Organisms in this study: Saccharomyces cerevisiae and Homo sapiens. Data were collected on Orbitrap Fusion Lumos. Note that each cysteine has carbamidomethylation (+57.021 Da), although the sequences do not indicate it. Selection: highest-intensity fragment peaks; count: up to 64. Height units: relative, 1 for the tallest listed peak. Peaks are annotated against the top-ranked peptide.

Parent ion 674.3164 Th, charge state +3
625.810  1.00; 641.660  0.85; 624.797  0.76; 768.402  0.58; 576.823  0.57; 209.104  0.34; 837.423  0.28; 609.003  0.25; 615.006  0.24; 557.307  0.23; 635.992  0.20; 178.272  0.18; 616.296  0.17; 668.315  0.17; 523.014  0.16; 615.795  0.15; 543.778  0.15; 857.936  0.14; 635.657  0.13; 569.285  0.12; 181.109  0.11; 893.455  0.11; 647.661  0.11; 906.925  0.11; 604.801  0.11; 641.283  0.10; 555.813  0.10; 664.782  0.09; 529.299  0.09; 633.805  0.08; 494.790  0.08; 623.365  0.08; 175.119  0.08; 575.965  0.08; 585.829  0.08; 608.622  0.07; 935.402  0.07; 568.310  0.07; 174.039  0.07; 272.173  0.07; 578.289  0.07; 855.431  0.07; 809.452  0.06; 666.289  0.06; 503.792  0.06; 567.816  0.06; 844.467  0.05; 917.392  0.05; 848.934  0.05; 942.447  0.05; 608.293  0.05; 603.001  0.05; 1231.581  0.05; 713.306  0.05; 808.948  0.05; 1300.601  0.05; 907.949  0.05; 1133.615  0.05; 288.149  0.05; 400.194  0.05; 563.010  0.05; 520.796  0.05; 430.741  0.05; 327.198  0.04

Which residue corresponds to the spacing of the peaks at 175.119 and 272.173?
Measured gap 97.054 versus residue mass 97.053: a match to proline (P).

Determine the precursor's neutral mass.
First m/z − 1.00728, then × 3: 2019.927 Da.

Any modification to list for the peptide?
Yes, phosphorylation on S7 and phosphorylation on S11.

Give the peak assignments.
175.119  y1
272.173  y2
557.307  y5
768.402  y7
935.402  y8
1231.581  y11
616.296  y11^2
906.925  y16^2
942.447  y17^2
209.104  b2
623.365  b6
543.778  b10^2
837.423  y8-H3PO4
917.392  y8-H2O
1133.615  y11-H3PO4
1300.601  y12-H3PO4
857.936  y16-H3PO4^2
893.455  y17-H3PO4^2
430.741  b9-H3PO4^2
494.790  b10-H3PO4^2
578.289  b11-H3PO4^2
181.109  a2
641.660  precursor-H3PO4^3
668.315  precursor-H2O^3

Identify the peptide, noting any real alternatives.
HATGKKS[Phospho]PAKS[Phospho]PNPSTPR (98%)

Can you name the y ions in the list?
y1, y2, y5, y7, y8, y11, y16 and y17.

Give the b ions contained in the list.
b2, b6 and b10.

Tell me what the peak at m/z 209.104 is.
Assignment for m/z 209.104: b2, i.e. the first 2 residues (HA), charge 1+.

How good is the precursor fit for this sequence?
The error is -0.9 ppm, given a calculated m/z of 674.3170.